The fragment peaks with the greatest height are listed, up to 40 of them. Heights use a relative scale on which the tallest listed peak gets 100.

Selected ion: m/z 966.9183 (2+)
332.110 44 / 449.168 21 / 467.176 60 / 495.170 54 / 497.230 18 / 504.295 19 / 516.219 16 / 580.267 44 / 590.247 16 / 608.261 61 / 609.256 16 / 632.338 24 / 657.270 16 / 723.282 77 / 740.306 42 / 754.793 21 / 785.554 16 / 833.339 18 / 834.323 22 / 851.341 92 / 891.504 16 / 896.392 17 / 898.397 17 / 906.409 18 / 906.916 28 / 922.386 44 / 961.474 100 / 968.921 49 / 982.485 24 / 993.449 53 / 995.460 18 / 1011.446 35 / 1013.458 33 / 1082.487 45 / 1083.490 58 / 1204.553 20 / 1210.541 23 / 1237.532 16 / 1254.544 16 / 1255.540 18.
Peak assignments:
332.110  b3
467.176  a4
495.170  b4
590.247  b5-H2O
608.261  b5
632.338  y5
723.282  b6
833.339  b7-H2O
834.323  b7-NH3
851.341  b7
1082.487  y8
1083.490  y8 M+1
1210.541  y9
Peptide candidates:
* TDDYLDQP(ox)C(pam)YETINR	weak
Measured neutral mass: 1931.822 Da

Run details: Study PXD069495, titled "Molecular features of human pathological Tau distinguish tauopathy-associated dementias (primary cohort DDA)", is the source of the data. Sample: Homo sapiens. Conditions of this sample: material: cerebral cortex; clinical group: Alzheimer disease; extract: sarkosyl-insoluble fraction. The sample was digested using trypsin. Instrument used: timsTOF Pro.